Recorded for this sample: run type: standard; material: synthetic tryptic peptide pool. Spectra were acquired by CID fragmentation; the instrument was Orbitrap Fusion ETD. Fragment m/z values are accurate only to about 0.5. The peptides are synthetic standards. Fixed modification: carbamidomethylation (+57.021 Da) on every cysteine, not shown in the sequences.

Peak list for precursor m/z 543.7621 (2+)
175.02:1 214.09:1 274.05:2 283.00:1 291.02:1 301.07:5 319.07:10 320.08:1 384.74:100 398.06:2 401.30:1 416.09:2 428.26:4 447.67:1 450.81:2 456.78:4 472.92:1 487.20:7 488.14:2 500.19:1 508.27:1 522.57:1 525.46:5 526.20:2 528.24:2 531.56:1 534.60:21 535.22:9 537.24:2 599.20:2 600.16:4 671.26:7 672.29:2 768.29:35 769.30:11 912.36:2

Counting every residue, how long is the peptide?
11 residues in total.

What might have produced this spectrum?
SSGSPPSPQSR
How sure: 0.99

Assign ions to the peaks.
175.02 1 unknown
214.09 1 unknown
274.05 2 unknown
283.00 1 unknown
291.02 1 unknown
301.07 5 b4-H2O
319.07 10 b4
320.08 1 unknown
384.74 100 y7++
398.06 2 unknown
401.30 1 unknown
416.09 2 b5
428.26 4 y8++
447.67 1 unknown
450.81 2 unknown
456.78 4 y9++
472.92 1 unknown
487.20 7 y4
488.14 2 y4 isotope
500.19 1 unknown
508.27 1 unknown
522.57 1 unknown
525.46 5 unknown
526.20 2 unknown
528.24 2 unknown
531.56 1 unknown
534.60 21 p-H2O++
535.22 9 unknown
537.24 2 unknown
599.20 2 unknown
600.16 4 b7
671.26 7 y6
672.29 2 y6 isotope
768.29 35 y7
769.30 11 y7 isotope
912.36 2 unknown

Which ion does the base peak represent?
m/z 384.74: y7++, the last 7 residues (PPSPQSR), charge 2+.

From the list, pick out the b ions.
b4, b5 and b7.

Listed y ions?
y4, y6, y7, y8 and y9.

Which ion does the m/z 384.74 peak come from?
m/z 384.74, ion y7++, the last 7 residues (PPSPQSR), charge 2+.